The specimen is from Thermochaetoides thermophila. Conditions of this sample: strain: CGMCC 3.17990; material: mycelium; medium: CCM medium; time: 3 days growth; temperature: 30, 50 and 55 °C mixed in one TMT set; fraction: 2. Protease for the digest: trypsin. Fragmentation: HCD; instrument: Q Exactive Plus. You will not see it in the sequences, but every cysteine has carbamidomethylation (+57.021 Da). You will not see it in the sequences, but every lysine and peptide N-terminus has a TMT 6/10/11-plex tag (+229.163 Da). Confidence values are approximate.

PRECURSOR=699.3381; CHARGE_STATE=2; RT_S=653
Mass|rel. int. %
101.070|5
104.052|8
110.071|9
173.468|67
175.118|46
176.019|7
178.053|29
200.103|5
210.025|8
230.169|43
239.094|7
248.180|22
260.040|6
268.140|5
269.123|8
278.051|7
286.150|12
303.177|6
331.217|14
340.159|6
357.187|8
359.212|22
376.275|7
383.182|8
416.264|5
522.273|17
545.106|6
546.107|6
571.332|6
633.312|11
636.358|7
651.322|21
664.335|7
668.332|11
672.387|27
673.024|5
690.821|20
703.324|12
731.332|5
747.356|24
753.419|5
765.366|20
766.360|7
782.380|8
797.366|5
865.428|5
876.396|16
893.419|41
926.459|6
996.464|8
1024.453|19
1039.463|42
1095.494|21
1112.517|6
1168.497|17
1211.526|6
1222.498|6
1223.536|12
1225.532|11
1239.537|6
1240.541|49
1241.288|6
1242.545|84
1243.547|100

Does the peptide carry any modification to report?
No, there is none to report.

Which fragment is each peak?
101.070 imm(Q) | 104.052 imm(M) | 175.118 y1 | 230.169 intact tag | 286.150 y2-NH3 | 303.177 y2 | 331.217 a1 | 357.187 y3-NH3 | 359.212 b1 | 522.273 b2 | 633.312 y5 | 651.322 b3 | 690.821 prec-NH3++ | 747.356 y6 | 765.366 b4 | 865.428 a5 | 876.396 y7 | 893.419 b5 | 996.464 a6 | 1024.453 b6 | 1039.463 y8 | 1095.494 b7

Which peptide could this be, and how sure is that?
  EYENQMAQR [confident]

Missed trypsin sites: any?
No site was missed.

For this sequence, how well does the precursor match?
The m/z calculates to 699.3377, so the error is +0.6 ppm.

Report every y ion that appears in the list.
y1, y2, y5, y6, y7 and y8.